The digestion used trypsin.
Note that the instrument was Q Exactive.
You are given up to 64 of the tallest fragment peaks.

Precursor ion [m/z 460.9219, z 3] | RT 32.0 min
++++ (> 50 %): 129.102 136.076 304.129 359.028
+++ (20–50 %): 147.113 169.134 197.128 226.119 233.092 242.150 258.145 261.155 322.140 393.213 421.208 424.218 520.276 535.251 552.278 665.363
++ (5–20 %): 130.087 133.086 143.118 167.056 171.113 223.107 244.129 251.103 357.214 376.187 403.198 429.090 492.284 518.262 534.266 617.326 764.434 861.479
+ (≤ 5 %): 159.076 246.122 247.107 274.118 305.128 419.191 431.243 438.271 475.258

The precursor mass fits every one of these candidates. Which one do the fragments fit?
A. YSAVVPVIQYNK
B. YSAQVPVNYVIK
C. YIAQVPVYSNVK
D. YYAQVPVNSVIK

Option: A; peptide: YSAVVPVIQYNK. Counting the matched b and y ions gives 13 for A, 3 for B, 1 for C and 1 for D.

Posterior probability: 99%
Annotation:
ion	m/z
y1-H2O+	129.102
y1-NH3+	130.087
imm Y	136.076
internal AV-CO	143.118
y1+	147.113
internal SA	159.076
internal VP-CO	169.134
internal AV	171.113
internal VP	197.128
a2+	223.107
b2-H2O+	233.092
internal IQ	242.150
y2-NH3+	244.129
b2+	251.103
internal SAV	258.145
y2+	261.155
b3-H2O+	304.129
b3+	322.140
internal SAVV	357.214
a4+	393.213
b4-H2O+	403.198
b4+	421.208
y3+	424.218
y7++	431.243
internal PVIQ	438.271
a5+	492.284
b5+	520.276
y4-H2O+	534.266
y4-NH3+	535.251
y4+	552.278
b6+	617.326
y5+	665.363
y6+	764.434
y7+	861.479